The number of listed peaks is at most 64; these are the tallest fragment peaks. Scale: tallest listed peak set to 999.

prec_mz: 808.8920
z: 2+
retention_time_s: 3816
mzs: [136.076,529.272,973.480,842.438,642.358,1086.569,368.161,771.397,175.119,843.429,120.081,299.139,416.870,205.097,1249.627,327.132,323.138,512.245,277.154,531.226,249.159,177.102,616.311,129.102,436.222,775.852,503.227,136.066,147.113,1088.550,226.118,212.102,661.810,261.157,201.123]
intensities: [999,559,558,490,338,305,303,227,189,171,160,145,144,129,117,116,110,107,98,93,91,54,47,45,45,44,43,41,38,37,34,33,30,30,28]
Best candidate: GFYYLMAELPQER
P(correct): 0.99
Runners-up: none
PTMs: none
Calculated mass: 1615.7705 Da
Explained intensity: 82%
Protein's organism: Xenopus laevis
Measured neutral mass: 1615.769 Da
Fragment assignments: 120.08 immonium F | 136.08 immonium Y | 175.12 y1 | 177.10 a2 | 205.10 b2 | 226.12 int(PQ) | 249.16 int(YL-CO) | 277.15 int(YL) | 368.16 b3 | 503.23 a4 | 512.25 y4-NH3 | 529.27 y4 | 531.23 b4 | 616.31 y10-H2O(2+) | 642.36 y5 | 771.40 y6 | 842.44 y7 | 973.48 y8 | 1086.57 y9 | 1249.63 y10

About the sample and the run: The sample was obtained from Xenopus laevis. Protease used: trypsin. The mass spectrometer was Q Exactive Plus.